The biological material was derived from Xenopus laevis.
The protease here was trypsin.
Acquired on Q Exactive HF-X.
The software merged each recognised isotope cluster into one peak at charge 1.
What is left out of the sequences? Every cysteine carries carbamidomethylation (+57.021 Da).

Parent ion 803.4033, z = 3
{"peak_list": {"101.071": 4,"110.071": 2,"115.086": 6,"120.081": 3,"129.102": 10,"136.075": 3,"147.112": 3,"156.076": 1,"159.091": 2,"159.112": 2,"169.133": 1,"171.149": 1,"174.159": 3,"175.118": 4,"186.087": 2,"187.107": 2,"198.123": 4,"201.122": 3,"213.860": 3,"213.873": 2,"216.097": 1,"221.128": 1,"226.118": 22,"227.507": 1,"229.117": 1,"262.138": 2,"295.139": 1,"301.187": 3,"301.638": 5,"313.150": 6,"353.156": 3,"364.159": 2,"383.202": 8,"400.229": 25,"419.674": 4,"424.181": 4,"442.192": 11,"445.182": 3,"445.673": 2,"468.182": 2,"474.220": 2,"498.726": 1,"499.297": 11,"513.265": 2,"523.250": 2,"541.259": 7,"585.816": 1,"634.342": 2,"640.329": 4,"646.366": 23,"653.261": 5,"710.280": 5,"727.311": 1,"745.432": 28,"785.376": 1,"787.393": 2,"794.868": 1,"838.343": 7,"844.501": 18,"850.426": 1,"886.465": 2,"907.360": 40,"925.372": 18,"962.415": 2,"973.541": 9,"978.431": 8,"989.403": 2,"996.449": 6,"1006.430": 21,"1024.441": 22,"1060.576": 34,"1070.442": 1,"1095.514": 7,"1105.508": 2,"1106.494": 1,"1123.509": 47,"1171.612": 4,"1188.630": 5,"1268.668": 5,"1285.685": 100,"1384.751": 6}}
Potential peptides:
1) AGSHN(+0.98)GQGQSVVPQSEVVFVPQR | 98%
Modified residues: deamidation on N5
Elemental formula: C103H162N32O35
Calculated mass: 2407.1880 Da
Precursor error: +0.0 ppm
Share of listed intensity explained: 86%
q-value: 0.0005
Residues whose order the peaks leave open: A1-S3, G6-Q7, P21-Q22
Peak annotations:
175.118,y1
400.229,y3
499.297,y4
646.366,y5
745.432,y6
844.501,y7
973.541,y8
1060.576,y9
1188.630,y10
1285.685,y11
1384.751,y12
216.097,b3
353.156,b4
468.182,b5
653.261,b7
710.280,b8
838.343,b9
419.674,b9(2+)
925.372,b10
1024.441,b11
1123.509,b12
383.202,y3-17
1171.612,y10-17
585.816,y10-18(2+)
1268.668,y11-17
634.342,y11-18(2+)
907.360,b10-18
1006.430,b11-18
101.071,a2
996.449,a11
1095.514,a12
159.112,internal-SV-28
186.087,internal-GQ
187.107,internal-SV
198.123,internal-PQ-28
201.122,internal-EV-28
226.118,internal-PQ
229.117,internal-EV
295.139,internal-PQS-18
313.150,internal-PQS
442.192,internal-PQSE
541.259,internal-PQSEV
640.329,internal-PQSEVV
110.071,imm H
120.081,imm F